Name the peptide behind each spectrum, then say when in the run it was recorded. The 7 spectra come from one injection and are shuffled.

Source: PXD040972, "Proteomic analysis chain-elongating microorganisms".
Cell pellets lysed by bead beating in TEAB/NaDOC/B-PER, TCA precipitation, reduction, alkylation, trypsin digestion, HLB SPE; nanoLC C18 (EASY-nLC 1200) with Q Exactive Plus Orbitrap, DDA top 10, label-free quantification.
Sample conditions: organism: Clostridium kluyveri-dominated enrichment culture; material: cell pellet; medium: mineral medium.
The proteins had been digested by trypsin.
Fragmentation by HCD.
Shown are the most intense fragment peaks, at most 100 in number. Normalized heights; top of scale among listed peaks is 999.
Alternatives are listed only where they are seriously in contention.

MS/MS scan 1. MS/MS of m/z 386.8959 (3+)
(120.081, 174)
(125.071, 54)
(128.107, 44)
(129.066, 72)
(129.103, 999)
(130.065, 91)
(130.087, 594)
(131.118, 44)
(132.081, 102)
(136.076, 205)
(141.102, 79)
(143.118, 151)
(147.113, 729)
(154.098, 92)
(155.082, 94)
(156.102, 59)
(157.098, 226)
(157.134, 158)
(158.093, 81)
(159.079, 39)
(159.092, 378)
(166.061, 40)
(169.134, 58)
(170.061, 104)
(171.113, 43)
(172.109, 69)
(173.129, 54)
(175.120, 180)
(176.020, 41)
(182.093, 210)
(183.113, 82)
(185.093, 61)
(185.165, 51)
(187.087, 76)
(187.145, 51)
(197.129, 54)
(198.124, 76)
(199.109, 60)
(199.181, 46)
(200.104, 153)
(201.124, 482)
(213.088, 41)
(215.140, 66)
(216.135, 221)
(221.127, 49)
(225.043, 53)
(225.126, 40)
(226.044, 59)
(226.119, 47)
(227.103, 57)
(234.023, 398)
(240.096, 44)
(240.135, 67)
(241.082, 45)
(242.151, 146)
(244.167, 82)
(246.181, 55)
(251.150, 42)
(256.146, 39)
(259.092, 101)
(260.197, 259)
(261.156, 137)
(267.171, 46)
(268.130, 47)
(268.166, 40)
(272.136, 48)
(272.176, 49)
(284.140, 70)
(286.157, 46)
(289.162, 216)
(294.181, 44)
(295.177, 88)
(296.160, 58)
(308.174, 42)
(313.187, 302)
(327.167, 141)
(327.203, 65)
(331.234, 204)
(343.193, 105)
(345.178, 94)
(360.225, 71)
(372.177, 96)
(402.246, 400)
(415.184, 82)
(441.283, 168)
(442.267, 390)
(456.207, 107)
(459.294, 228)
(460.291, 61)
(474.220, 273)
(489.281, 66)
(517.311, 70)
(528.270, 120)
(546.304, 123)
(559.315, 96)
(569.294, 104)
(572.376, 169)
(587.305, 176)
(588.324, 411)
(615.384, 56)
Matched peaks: {"147.113": "y1", "260.197": "y2", "331.234": "y3", "459.294": "y4", "572.376": "y5", "216.135": "b2", "345.178": "b3", "474.220": "b4", "587.305": "b5", "129.103": "y1-H2O", "130.087": "y1-NH3", "441.283": "y4-H2O", "442.267": "y4-NH3", "198.124": "b2-H2O", "199.109": "b2-NH3", "327.167": "b3-H2O", "456.207": "b4-H2O", "569.294": "b5-H2O", "313.187": "internal-IQA", "372.177": "internal-EEI"}
Putative peptide: SKEEIIQAIK
Estimated probability: 0.99
RT: 34.5 min

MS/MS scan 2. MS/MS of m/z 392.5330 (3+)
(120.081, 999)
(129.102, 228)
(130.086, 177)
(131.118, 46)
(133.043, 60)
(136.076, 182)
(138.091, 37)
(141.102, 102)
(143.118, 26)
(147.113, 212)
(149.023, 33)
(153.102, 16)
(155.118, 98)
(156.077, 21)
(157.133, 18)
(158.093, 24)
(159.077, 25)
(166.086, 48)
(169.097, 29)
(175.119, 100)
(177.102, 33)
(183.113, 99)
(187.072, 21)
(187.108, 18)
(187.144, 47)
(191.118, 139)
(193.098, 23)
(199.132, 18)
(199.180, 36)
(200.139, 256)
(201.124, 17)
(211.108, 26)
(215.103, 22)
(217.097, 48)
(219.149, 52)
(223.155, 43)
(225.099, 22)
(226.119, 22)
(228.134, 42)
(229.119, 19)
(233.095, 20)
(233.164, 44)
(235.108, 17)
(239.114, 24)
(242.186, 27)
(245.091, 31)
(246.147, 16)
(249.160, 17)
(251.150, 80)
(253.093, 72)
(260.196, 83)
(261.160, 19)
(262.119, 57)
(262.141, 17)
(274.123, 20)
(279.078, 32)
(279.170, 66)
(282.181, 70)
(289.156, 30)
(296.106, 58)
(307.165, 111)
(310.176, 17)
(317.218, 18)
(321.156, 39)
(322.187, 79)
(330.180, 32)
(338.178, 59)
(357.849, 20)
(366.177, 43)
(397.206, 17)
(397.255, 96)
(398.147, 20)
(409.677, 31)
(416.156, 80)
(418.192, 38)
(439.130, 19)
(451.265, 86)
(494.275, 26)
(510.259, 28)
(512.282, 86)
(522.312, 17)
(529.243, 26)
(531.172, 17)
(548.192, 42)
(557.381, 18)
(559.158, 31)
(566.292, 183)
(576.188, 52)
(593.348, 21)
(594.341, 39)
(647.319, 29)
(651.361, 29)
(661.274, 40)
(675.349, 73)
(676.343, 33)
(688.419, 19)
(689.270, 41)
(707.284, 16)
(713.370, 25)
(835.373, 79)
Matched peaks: {"147.113": "y1", "260.196": "y2", "397.255": "y3", "199.132": "y3++", "512.282": "y4", "675.349": "y5", "338.178": "y5++", "835.373": "y6", "418.192": "y6++", "228.134": "b2", "129.102": "y1-H2O", "130.086": "y1-NH3", "242.186": "y2-H2O", "494.275": "y4-H2O", "409.677": "y6-NH3++", "211.108": "b2-NH3", "200.139": "a2", "366.177": "internal-DHL", "416.156": "internal-YDH", "439.130": "internal-C(cam)YD", "529.243": "internal-YDHL", "576.188": "internal-C(cam)YDH", "133.043": "immonium C(cam)", "136.076": "immonium Y"}
Putative peptide: NLIC(cam)YDHLK
Estimated probability: 0.99
RT: 47.0 min

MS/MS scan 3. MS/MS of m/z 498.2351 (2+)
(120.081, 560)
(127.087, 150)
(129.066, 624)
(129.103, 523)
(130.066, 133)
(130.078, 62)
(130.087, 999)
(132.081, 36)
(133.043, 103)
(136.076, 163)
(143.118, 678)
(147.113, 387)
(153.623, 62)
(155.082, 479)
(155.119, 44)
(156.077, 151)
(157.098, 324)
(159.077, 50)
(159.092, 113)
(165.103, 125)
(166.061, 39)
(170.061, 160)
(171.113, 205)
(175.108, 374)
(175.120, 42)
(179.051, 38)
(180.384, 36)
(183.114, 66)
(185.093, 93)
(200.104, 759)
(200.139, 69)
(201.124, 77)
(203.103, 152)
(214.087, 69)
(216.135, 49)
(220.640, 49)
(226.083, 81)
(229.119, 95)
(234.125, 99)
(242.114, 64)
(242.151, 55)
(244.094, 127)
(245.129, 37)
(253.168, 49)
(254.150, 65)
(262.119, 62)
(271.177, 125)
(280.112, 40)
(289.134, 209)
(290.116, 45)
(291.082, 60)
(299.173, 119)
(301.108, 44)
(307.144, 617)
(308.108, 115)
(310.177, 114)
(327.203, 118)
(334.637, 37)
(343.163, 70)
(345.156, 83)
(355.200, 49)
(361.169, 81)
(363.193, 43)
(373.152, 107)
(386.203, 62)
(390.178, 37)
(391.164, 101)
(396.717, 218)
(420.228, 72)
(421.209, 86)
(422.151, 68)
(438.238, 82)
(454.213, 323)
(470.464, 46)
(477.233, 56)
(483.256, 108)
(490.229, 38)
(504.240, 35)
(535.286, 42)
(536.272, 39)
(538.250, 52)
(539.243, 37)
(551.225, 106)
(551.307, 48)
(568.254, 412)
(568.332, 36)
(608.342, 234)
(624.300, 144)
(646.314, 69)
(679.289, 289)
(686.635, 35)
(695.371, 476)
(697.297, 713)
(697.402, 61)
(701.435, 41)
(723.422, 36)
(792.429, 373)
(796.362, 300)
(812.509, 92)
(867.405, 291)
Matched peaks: {"147.113": "y1", "307.144": "y2", "454.213": "y3", "568.254": "y4", "697.297": "y5", "796.362": "y6", "867.405": "y7", "129.066": "b2", "200.104": "b3", "299.173": "b4", "129.103": "y1-H2O", "130.087": "y1-NH3", "289.134": "y2-H2O", "290.116": "y2-NH3", "551.225": "y4-NH3", "679.289": "y5-H2O", "390.178": "y6-NH3++", "271.177": "a4", "143.118": "internal-AV-CO", "171.113": "internal-AV", "201.124": "internal-VE-CO", "226.083": "internal-EN-H2O", "229.119": "internal-VE", "234.125": "internal-NF-CO", "242.151": "internal-AAV", "244.094": "internal-EN", "262.119": "internal-NF", "280.112": "internal-FC(cam)-CO", "308.108": "internal-FC(cam)", "343.163": "internal-VEN", "373.152": "internal-ENF-H2O", "391.164": "internal-ENF", "422.151": "internal-NFC(cam)", "490.229": "internal-VENF", "120.081": "immonium F", "133.043": "immonium C(cam)"}
Putative peptide: GAAVENFC(cam)K
Estimated probability: 0.99
RT: 24.8 min

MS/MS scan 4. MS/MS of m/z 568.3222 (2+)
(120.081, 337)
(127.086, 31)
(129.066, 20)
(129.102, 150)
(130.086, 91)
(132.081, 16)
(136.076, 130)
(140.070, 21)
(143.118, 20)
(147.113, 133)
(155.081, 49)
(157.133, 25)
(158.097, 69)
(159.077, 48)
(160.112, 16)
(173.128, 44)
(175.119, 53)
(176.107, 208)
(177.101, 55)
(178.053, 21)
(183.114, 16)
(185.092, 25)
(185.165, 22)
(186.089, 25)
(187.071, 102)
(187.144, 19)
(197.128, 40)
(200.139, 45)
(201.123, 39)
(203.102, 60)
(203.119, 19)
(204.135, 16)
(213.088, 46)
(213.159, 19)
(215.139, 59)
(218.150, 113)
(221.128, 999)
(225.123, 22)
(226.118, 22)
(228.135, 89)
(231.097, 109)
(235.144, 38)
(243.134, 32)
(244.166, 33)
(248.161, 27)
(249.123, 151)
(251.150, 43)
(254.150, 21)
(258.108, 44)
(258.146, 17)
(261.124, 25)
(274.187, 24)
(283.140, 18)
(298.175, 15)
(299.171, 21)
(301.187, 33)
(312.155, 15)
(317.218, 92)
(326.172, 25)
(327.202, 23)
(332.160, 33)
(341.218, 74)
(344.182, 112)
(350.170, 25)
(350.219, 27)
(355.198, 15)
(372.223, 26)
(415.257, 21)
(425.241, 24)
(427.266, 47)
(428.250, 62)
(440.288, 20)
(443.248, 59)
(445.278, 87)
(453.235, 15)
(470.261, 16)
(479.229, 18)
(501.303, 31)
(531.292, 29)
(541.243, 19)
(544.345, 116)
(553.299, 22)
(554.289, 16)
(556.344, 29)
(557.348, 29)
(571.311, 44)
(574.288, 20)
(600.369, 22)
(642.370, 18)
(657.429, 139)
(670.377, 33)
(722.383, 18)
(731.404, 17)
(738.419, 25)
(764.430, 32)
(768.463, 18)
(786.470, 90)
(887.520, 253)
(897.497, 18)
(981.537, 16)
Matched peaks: {"147.113": "y1", "218.150": "y2", "317.218": "y3", "445.278": "y4", "544.345": "y5", "657.429": "y6", "786.470": "y7", "887.520": "y8", "249.123": "b2", "350.170": "b3", "129.102": "y1-H2O", "130.086": "y1-NH3", "200.139": "y2-H2O", "201.123": "y2-NH3", "427.266": "y4-H2O", "428.250": "y4-NH3", "768.463": "y7-H2O", "332.160": "b3-H2O", "574.288": "b5-H2O", "221.128": "a2", "185.165": "internal-LV-CO", "203.102": "internal-TE-CO", "213.088": "internal-TE-H2O", "213.159": "internal-LV", "215.139": "internal-EL-CO", "225.123": "internal-EL-H2O", "228.135": "internal-VQ", "231.097": "internal-TE", "243.134": "internal-EL", "299.171": "internal-QVA", "326.172": "internal-TEL-H2O", "327.202": "internal-VQV", "341.218": "internal-LVQ", "344.182": "internal-TEL", "440.288": "internal-LVQV", "443.248": "internal-TELV", "470.261": "internal-ELVQ", "120.081": "immonium F"}
Putative peptide: TFTELVQVAK
Estimated probability: 0.99
RT: 69.4 min

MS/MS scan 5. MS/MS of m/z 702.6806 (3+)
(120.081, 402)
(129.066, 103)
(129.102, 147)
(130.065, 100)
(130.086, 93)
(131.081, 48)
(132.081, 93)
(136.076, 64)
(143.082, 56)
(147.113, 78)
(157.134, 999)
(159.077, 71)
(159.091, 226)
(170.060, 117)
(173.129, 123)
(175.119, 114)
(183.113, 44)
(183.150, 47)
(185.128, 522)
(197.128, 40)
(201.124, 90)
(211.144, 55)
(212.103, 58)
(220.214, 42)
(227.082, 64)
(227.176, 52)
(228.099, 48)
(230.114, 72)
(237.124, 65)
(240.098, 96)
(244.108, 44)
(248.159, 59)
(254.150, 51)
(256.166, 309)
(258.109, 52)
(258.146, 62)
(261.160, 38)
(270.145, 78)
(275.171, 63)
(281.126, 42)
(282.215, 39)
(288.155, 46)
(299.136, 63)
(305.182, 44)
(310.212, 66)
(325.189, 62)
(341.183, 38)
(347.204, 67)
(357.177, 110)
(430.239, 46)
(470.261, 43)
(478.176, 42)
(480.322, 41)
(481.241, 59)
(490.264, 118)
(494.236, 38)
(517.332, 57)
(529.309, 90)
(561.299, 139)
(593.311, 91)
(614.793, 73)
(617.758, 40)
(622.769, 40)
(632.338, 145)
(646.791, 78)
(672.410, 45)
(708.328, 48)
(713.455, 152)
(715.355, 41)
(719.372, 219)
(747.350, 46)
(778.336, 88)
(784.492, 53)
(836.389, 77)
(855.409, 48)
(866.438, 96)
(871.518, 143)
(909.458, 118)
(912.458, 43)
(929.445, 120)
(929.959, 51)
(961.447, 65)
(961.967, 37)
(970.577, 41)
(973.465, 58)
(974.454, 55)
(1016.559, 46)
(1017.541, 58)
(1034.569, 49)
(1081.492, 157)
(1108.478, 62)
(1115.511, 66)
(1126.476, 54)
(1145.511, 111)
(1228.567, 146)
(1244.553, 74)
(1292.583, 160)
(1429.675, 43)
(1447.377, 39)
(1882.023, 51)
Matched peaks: {"175.119": "y1", "347.204": "y3", "494.236": "y4", "593.311": "y5", "708.328": "y6", "836.389": "y7", "973.465": "y8", "1145.511": "y10", "1292.583": "y11", "646.791": "y11++", "961.447": "y18++", "185.128": "b2", "256.166": "b3", "430.239": "y4-CH4SO", "529.309": "y5-CH4SO", "288.155": "y5-H2O++", "909.458": "y8-CH4SO", "1228.567": "y11-CH4SO", "614.793": "y11-CH4SO++", "157.134": "a2", "212.103": "internal-AAS-H2O", "230.114": "internal-AAS", "120.081": "immonium F"}
Putative peptide: AIAASSLSIFGDHQDVM(ox)ATR
Estimated probability: 0.99
RT: 82.4 min

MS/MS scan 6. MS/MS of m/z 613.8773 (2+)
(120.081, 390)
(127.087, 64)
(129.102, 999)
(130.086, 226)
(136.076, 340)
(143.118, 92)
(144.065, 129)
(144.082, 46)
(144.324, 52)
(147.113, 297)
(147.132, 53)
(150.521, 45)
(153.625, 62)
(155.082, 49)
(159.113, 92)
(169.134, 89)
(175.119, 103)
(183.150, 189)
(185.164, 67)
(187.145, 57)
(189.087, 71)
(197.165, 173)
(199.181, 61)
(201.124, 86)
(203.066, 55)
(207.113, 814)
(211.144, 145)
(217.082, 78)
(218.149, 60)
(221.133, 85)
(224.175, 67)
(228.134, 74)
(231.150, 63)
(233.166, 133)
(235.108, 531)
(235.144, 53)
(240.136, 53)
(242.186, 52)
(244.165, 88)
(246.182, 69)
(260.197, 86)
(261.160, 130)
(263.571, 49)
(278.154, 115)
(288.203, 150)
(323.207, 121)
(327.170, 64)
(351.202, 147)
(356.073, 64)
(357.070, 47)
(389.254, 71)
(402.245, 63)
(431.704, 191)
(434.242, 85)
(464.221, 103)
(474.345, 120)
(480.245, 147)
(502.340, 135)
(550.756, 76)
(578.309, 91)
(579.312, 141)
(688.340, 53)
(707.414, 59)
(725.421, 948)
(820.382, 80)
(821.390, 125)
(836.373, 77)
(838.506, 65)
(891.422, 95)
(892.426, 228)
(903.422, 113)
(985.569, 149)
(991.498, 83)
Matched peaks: {"147.113": "y1", "246.182": "y2", "725.421": "y7", "838.506": "y8", "985.569": "y9", "242.186": "b2", "389.254": "b3", "502.340": "b4", "129.102": "y1-H2O", "130.086": "y1-NH3", "707.414": "y7-H2O", "224.175": "b2-H2O", "474.345": "a4", "351.202": "internal-PGPV", "480.245": "internal-PGPVE", "579.312": "internal-PGPVEV", "120.081": "immonium F"}
Putative peptide: KLFIPGPVEVK
Estimated probability: 0.99
RT: 66.2 min

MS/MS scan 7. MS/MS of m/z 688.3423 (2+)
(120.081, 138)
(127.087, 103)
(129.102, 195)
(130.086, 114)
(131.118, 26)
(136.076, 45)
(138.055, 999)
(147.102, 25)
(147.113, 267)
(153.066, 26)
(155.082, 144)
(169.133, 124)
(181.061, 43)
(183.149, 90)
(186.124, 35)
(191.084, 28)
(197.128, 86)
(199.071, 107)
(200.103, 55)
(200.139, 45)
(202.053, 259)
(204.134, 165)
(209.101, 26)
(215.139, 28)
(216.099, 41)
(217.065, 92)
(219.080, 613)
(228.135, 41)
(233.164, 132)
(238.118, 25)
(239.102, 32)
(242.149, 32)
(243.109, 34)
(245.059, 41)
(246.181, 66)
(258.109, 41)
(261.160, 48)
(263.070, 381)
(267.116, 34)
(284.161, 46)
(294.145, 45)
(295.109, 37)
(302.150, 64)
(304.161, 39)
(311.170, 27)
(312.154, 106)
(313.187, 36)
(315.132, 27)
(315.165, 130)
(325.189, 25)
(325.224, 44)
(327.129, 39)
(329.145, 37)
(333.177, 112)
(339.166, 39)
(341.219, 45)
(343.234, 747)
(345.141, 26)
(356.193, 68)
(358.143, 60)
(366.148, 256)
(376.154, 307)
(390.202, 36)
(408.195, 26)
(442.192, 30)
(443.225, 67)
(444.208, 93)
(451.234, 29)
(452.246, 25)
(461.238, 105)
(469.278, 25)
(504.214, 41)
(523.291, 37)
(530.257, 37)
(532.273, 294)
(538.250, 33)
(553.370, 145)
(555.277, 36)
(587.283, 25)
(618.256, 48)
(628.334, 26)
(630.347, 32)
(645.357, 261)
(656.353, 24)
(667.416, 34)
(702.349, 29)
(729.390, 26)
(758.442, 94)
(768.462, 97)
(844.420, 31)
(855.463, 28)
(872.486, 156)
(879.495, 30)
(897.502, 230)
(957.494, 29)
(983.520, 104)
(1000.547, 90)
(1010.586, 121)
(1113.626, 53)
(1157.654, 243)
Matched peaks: {"147.113": "y1", "204.134": "y2", "333.177": "y3", "461.238": "y4", "532.273": "y5", "645.357": "y6", "758.442": "y7", "872.486": "y8", "1000.547": "y9", "1113.626": "y10", "263.070": "b2", "376.154": "b3", "504.214": "b4", "618.256": "b5", "844.420": "b7", "129.102": "y1-H2O", "130.086": "y1-NH3", "186.124": "y2-H2O", "315.165": "y3-H2O", "443.225": "y4-H2O", "444.208": "y4-NH3", "628.334": "y6-NH3", "855.463": "y8-NH3", "983.520": "y9-NH3", "199.071": "b2-CH4SO", "245.059": "b2-H2O", "312.154": "b3-CH4SO", "358.143": "b3-H2O", "656.353": "prec-CH4SO++", "313.187": "internal-LAQ", "315.132": "internal-QEG", "329.145": "internal-AQE", "341.219": "internal-NIL", "356.193": "internal-LQN", "469.278": "internal-LQNI"}
Putative peptide: M(ox)DLQNILAQEGK
Estimated probability: 0.90
RT: 71.5 min